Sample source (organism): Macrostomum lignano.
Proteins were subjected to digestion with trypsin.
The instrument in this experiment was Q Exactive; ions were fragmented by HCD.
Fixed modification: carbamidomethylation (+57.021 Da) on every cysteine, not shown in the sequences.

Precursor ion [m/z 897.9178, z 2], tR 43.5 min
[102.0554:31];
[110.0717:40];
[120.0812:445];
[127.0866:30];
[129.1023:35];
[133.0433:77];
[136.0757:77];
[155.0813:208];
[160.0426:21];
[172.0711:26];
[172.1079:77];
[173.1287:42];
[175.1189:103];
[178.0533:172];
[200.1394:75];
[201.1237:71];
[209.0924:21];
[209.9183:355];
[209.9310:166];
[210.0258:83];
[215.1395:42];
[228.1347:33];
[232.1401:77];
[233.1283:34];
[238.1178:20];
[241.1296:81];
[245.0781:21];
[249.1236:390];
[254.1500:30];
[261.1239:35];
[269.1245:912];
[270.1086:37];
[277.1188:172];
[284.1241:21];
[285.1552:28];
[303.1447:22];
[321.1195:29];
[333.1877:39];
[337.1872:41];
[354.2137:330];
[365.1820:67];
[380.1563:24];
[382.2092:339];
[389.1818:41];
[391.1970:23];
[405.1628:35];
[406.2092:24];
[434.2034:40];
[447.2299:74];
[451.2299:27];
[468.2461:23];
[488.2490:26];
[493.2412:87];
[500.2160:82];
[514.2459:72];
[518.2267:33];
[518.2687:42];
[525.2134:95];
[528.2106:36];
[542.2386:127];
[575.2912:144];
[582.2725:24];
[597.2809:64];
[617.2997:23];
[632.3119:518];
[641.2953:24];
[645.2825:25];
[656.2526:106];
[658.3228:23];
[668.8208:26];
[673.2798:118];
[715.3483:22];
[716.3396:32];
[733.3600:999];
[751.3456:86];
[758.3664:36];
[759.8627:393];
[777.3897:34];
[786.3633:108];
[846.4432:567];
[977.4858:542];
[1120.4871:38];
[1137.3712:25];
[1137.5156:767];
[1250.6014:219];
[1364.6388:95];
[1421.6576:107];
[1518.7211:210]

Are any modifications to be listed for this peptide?
Nope.

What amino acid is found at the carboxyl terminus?
R, that is, arginine.

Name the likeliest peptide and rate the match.
FEPGNLCMITGGANTGR (99%)

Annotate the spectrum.
175.1189 -> y1, 232.1401 -> y2, 333.1877 -> y3, 447.2299 -> y4, 518.2687 -> y5, 575.2912 -> y6, 632.3119 -> y7, 733.3600 -> y8, 846.4432 -> y9, 977.4858 -> y10, 1137.5156 -> y11, 1250.6014 -> y12, 1364.6388 -> y13, 1421.6576 -> y14, 1518.7211 -> y15, 759.8627 -> y15²⁺, 277.1188 -> b2, 658.3228 -> b6, 715.3483 -> y8-H2O, 716.3396 -> y8-NH3, 1120.4871 -> y11-NH3, 751.3456 -> y15-NH3²⁺, 528.2106 -> b5-NH3, 641.2953 -> b6-NH3, 249.1236 -> a2, 127.0866 -> internal-PG-CO, 155.0813 -> internal-PG, 172.0711 -> internal-GN, 200.1394 -> internal-NL-CO, 215.1395 -> internal-IT, 228.1347 -> internal-NL, 269.1245 -> internal-PGN, 284.1241 -> internal-EPG, 285.1552 -> internal-GNL, 382.2092 -> internal-PGNL, 405.1628 -> internal-LCM, 542.2386 -> internal-PGNLC, 673.2798 -> internal-PGNLCM, 102.0554 -> imm(E), 120.0812 -> imm(F), 133.0433 -> imm(C(cam))

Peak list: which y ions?
y1, y2, y3, y4, y5, y6, y7, y8, y9, y10, y11, y12, y13, y14 and y15.

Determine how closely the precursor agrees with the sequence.
The m/z calculates to 897.9167, so the error is +1.2 ppm.